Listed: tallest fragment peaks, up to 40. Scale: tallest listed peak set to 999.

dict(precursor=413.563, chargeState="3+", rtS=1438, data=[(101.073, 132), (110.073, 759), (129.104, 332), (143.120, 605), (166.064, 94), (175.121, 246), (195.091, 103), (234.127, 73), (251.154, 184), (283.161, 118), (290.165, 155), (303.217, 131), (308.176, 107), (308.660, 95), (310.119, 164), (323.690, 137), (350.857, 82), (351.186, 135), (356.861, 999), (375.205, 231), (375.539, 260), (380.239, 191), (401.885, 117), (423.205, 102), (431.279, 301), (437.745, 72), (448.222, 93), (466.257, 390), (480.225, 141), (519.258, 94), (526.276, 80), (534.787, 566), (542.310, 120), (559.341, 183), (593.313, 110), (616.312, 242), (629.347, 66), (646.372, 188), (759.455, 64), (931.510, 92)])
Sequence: GIHGDLSQQKR
Confidence in the match: 99%
PTMs: none | Chemical formula: C51H87N19O17 | Monoisotopic mass: 1237.6527 Da | Bond coverage: 9 of 10 | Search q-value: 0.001 | Precursor neutral mass: 1237.667 Da
Peak labels: 175.121 -> y1 +R, 303.217 -> y2 +K, 431.279 -> y3 +Q, 559.341 -> y4 +Q, 646.372 -> y5 +S, 323.690 -> y5^2+, 759.455 -> y6 +L, 437.745 -> y7^2+ +D, 931.510 -> y8 +G, 466.257 -> y8^2+, 534.787 -> y9^2+ +H, 356.861 -> y9^3+, 308.176 -> b3 +GIH, 480.225 -> b5 +GD, 593.313 -> b6 +L, 542.310 -> y4-NH3, 629.347 -> y5-NH3, 526.276 -> y9-NH3^2+, 290.165 -> b3-H2O, 143.120 -> a2, 195.091 -> internal HG, 251.154 -> internal IH, 310.119 -> internal HGD, 423.205 -> internal IHGD, 101.073 -> Q immonium, 110.073 -> H immonium

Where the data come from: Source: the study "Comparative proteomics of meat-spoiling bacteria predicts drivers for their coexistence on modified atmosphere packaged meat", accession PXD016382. Recorded for this sample: material: bacterial cells; medium: meat simulation medium; time: exponential growth phase. Protein cleavage by trypsin. These are HCD spectra acquired on Q Exactive HF-X.